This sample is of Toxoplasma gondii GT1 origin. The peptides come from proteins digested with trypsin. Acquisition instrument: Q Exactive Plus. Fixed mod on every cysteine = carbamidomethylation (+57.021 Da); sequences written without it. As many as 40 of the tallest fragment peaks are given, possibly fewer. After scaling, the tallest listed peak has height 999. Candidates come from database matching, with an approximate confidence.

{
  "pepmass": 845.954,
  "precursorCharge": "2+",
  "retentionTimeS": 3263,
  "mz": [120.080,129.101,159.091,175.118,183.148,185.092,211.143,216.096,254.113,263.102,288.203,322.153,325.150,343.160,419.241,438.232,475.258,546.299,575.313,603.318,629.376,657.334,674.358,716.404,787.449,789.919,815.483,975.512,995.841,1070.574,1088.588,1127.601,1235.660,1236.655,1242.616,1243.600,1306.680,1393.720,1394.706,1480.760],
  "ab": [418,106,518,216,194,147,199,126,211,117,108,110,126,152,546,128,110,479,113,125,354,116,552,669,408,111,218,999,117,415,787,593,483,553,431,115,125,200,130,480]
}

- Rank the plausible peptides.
  LPSSAFLCVSPIPFR (high)

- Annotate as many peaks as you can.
  - y1, 175.118
- y3, 419.241
- y5, 629.376
- y7, 815.483
- y9, 1088.588
- y10, 1235.660
- y11, 1306.680
- y12, 1393.720
- y13, 1480.760
- b2, 211.143
- b6, 603.318
- b7, 716.404
- b9, 975.512
- y9-18, 1070.574
- b5-18, 438.232
- a2, 183.148
- int PS, 185.092
- int PSSA, 343.160
- imm F, 120.080
- y10 13C, 1236.655

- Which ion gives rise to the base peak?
  The signal at m/z 975.512 corresponds to b9, namely the first 9 residues (LPSSAFLCV), charge 1+.

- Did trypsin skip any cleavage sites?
  Missed cleavages: none.

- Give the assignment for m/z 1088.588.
  The m/z 1088.588 peak is y9, meaning the last 9 residues (LCVSPIPFR), charge 1+.

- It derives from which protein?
  HEAT repeat-containing protein (TGGT1_266280, S7VQ97), residues 612 to 626.